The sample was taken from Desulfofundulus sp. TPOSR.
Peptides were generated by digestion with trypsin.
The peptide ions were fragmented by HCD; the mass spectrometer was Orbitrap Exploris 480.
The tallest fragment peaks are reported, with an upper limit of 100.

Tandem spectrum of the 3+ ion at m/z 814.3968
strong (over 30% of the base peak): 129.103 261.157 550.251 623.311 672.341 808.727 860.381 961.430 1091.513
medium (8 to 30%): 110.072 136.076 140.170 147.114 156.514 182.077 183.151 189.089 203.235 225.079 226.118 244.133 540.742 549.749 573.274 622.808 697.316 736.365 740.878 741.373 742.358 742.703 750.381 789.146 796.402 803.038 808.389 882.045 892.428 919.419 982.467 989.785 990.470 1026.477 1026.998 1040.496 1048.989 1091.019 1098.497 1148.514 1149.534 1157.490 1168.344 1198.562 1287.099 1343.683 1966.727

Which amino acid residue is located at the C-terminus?
K, lysine.

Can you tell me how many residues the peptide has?
Length: 20 residues.

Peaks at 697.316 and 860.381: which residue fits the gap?
The gap equals 163.065 and corresponds to tyrosine (Y), which has a residue mass of 163.063.

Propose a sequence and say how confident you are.
SEKGEKHWYVVHTYSGYENK (almost certain)

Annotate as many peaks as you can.
129.103 y1-H2O, 808.727 parent-NH3^3, 261.157 y2, 1091.513 b18^2 M+1, 961.430 y8, 860.381 y7, 623.311 b10^2 M+1, 672.341 b11^2, 1048.989 y17^2, 622.808 b10^2, 741.373 b12^2 M+1, 808.389 parent-H2O^3, 1098.497 y9, 110.072 imm(H), 1040.496 y17-NH3^2, 740.878 b12^2, 573.274 b9^2, 1026.477 b17^2, 147.114 y1, 549.749 y9^2, 1343.683 b11, 189.089 a2, 1091.019 b18^2, 244.133 y2-NH3, 697.316 y6, 136.076 imm(Y), 982.467 b8, 796.402 b7, 540.742 y9-H2O^2

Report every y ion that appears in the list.
y1, y2, y6, y7, y8, y9 and y17.

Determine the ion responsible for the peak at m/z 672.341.
m/z 672.341 is assigned as b11^2, that is, the first 11 residues (SEKGEKHWYVV), charge 2+.